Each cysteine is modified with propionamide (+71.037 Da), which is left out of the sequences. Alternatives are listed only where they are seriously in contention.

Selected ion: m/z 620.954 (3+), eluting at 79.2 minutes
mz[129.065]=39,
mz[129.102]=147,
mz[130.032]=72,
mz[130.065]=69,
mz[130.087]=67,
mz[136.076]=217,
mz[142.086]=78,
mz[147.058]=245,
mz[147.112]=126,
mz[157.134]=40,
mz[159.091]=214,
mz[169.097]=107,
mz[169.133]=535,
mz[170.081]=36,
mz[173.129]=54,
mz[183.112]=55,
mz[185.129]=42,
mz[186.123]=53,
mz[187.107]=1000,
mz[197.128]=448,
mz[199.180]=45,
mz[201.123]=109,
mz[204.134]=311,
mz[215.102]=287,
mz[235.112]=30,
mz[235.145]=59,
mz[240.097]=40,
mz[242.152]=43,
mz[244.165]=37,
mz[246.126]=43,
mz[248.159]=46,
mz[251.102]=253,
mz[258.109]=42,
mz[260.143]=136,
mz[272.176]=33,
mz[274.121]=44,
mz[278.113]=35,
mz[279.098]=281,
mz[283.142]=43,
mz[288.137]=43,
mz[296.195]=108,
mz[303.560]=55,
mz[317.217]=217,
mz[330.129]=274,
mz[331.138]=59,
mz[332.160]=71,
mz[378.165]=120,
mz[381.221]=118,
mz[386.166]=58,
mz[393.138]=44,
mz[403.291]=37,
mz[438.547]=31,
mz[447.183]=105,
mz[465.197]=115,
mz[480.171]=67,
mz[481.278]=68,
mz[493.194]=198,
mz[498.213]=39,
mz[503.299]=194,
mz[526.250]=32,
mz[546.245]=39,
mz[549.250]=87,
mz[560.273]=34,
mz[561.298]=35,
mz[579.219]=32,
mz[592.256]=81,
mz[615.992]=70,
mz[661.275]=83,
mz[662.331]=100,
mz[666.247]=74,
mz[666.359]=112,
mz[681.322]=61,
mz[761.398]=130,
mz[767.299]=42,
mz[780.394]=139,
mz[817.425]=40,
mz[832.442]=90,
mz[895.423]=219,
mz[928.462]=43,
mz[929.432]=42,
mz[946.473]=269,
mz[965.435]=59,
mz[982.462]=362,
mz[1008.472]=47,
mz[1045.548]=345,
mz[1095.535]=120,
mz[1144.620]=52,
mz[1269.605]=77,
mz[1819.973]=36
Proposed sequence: DVDYVCISDNYWLGK
Confidence: confident
Not ruled out: -
Mods: only the fixed ones; Share of listed intensity explained: 56%; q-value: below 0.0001; Protein: Cytosolic non-specific dipeptidase (CNDP2, Q3ZC84); Neutral mass: 1859.840 Da; Residues the ladder does not order: D1-V2
Peaks accounted for: 129.102 [y1-18] | 130.087 [y1-17] | 136.076 [imm(Y)] | 147.112 [y1] | 159.091 [imm(W)] | 173.129 [IS-28 internal] | 183.112 [IS-18 internal] | 186.123 [y2-18] | 187.107 [a2] | 201.123 [IS internal] | 204.134 [y2] | 215.102 [b2] | 246.126 [VC-28 internal] | 251.102 [DY-28 internal] | 260.143 [CI-28 internal] | 274.121 [VC internal] | 278.113 [NY internal] | 279.098 [DY internal] | 288.137 [CI internal] | 317.217 [y3] | 330.129 [b3] | 378.165 [VDY internal] | 393.138 [DNY internal] | 465.197 [a4] | 480.171 [SDNY internal] | 493.194 [b4] | 503.299 [y4] | 579.219 [DNYW internal] | 592.256 [b5] | 666.359 [y5] | 780.394 [y6] | 895.423 [y7] | 965.435 [y8-17] | 982.462 [y8] | 1095.535 [y9] | 1269.605 [y10]

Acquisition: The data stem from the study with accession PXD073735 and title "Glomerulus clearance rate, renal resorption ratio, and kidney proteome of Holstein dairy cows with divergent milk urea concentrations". Organism of origin: Bos taurus. The sample: strain: German Holstein; material: kidney cortex and medulla; medium: total mixed ration, 15% crude protein. Protease for the digest: trypsin. The mass spectrometer was Q Exactive HF.